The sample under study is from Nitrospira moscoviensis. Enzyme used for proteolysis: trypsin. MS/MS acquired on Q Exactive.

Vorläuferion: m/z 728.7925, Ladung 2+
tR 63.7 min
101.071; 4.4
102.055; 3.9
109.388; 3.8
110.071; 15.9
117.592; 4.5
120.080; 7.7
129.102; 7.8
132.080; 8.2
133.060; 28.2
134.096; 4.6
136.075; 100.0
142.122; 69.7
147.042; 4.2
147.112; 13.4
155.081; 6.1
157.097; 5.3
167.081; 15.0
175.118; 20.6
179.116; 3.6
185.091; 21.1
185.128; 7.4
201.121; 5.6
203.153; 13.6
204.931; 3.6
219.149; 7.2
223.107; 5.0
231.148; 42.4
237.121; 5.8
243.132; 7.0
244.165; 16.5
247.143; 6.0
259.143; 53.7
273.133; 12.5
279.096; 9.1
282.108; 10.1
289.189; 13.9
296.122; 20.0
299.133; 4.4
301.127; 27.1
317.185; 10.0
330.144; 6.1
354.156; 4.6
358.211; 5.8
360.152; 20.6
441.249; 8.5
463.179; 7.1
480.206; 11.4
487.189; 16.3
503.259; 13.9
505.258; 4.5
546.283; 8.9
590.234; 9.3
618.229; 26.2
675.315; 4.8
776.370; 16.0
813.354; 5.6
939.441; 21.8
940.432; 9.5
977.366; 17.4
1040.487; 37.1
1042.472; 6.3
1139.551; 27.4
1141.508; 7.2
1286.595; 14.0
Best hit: HYADMPFDPSYN
Reliability: 99%
Monoisotopic mass: 1455.5765 Da
Precursor error: -4.2 ppm
Share of listed intensity explained: 36%
Bonds covered: 6 of 11
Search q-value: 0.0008
From protein: UPF0301 protein NITMOv2_3594 (NITMOv2_3594, A0A0K2GGC1)
Location: 175-186
Fragment ions:
- 133.06: y1
- 296.12: y2
- 480.21: y4
- 301.13: b2
- 487.19: b4
- 618.23: b5
- 977.37: b8
- 279.10: y2-NH3
- 463.18: y4-NH3
- 354.16: b3-H2O
- 273.13: a2
- 590.23: a5
- 360.15: int. PFD
- 110.07: Imm-H
- 120.08: Imm-F
- 136.08: Imm-Y